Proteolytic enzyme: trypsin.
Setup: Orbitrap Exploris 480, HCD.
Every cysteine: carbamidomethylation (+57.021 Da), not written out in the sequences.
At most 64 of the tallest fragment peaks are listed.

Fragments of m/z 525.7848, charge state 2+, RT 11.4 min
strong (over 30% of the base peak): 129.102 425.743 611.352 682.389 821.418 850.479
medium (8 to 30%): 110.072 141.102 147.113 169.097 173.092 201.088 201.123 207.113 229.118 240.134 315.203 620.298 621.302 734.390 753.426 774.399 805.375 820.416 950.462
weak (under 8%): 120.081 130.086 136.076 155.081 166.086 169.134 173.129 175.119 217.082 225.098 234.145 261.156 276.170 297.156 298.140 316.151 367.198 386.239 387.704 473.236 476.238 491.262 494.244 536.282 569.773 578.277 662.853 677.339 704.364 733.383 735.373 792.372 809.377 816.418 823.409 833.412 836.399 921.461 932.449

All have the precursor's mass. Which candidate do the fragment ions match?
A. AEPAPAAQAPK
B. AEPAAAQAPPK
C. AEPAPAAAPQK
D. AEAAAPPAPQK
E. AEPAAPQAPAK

E fits best.

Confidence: very strong, 99%
Peak labels: 425.743 [y9++] | 611.352 [y6+] | 129.102 [y1-H2O+] | 850.479 [y9+] | 682.389 [y7+] | 169.097 [internal PA] | 201.123 [y2-NH3+] | 173.092 [a2+] | 240.134 [internal PAA] | 753.426 [y8+] | 201.088 [b2+] | 141.102 [internal PA-CO] | 147.113 [y1+] | 315.203 [y3+] | 536.282 [internal PAAPQA] | 297.156 [internal APQ] | 130.086 [y1-NH3+] | 386.239 [y4+] | 298.140 [b3+] | 833.412 [b9+]